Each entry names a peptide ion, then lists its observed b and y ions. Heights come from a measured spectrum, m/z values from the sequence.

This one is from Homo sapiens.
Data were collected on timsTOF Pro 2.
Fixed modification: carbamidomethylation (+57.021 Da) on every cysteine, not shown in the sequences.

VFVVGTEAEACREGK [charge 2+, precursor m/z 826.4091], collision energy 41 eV
- 247.144 (10) b2
- 346.213 (83) b3
- 649.309 (80) y5
- 720.346 (70) y6
- 732.393 (100) b7
- 803.430 (56) b8
- 849.388 (86) y7
- 920.425 (61) y8
- 932.472 (39) b9
- 1150.516 (63) y10
- 1207.537 (42) y11
- 1306.606 (17) y12

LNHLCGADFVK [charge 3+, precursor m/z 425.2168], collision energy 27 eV
- 393.250 (56) y3
- 508.277 (91) y4
- 579.314 (100) y5
- 636.335 (96) y6
- 638.308 (60) b5
- 796.366 (70) y7
- 909.450 (50) y8

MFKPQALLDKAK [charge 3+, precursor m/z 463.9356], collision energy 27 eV
- 346.245 (57) y3
- 492.298 (44) y9^2
- 504.264 (49) b4
- 556.345 (30) y10^2
- 574.356 (74) y5
- 629.880 (100) y11^2
- 703.360 (26) b6
- 816.444 (40) b7
- 886.536 (20) y8
- 983.588 (42) y9

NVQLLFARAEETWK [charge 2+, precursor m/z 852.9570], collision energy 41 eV
- 333.192 (50) y2
- 342.177 (51) b3
- 434.240 (100) y3
- 455.261 (45) b4
- 563.282 (55) y4
- 568.345 (57) b5
- 692.325 (37) y5
- 990.500 (56) y8
- 1013.589 (68) b9
- 1137.569 (48) y9
- 1250.653 (43) y10
- 1271.674 (63) b11
- 1363.737 (13) y11
- 1372.722 (45) b12

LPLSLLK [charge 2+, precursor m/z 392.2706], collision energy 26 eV
- 260.197 (44) y2
- 373.281 (37) y3
- 411.260 (52) b4
- 460.313 (70) y4
- 524.344 (100) b5
- 573.397 (58) y5
- 670.450 (55) y6